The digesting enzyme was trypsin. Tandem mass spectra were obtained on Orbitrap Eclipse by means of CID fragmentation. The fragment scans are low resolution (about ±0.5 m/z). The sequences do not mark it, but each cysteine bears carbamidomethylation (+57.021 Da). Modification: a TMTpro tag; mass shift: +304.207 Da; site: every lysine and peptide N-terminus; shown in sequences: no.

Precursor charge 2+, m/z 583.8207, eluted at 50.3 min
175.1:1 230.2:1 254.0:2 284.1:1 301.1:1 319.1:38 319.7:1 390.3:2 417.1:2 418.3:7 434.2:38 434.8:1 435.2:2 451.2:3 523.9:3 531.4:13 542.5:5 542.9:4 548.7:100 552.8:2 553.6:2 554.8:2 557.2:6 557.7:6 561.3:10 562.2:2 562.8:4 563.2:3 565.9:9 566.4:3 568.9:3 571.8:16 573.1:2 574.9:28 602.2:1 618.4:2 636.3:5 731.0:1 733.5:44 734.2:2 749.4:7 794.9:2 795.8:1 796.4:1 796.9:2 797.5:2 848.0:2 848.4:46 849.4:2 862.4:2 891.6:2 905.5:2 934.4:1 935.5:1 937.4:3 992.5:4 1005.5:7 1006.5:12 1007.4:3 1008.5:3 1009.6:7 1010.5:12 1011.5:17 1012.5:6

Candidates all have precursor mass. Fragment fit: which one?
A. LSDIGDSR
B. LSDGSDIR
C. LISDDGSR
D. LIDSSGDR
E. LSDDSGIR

Answer C: LISDDGSR. Match counts for b and y ions: 7 for A, 4 for B, 12 for C, 9 for D and 4 for E.

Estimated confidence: 0.99
Fragment annotation: 848.4 b5, 733.5 b4, 319.1 y3, 434.2 y4, 574.9 prec-H2O++, 531.4 b2, 418.3 b1, 749.4 y7, 636.3 y6, 992.5 b7, 849.4 b5 13C, 390.3 a1, 905.5 b6